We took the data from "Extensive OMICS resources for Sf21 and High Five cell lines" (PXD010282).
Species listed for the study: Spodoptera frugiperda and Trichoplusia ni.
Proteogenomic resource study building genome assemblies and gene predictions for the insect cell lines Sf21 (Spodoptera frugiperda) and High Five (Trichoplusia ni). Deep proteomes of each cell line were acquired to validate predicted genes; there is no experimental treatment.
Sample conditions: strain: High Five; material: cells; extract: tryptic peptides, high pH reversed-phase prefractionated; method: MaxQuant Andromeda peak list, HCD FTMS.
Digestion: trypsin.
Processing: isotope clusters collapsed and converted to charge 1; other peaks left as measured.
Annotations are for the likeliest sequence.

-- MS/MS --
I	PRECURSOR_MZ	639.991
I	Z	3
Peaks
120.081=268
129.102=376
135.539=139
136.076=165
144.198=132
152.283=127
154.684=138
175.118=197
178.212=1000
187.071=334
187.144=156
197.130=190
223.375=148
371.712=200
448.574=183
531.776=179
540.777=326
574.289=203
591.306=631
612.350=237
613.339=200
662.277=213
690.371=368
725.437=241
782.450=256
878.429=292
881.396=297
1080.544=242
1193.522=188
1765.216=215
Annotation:
129.10 y1-H2O
540.78 b11-NH3^2
591.31 y5
612.35 b6
690.37 y6
725.44 b7
782.45 b8
878.43 y8
1080.54 b11-NH3
1193.52 y11
ID: LARAEALGEEGMVEESVK
Chance of being right: 90%
Modifications: none; Molecular formula: C80H136N22O30S; Share of listed intensity explained: 40%; Cleavages seen: 6 of 17; Neutral mass: 1916.951 Da; Residues whose order the peaks leave open: L1-A6, G11-M12, E14-K18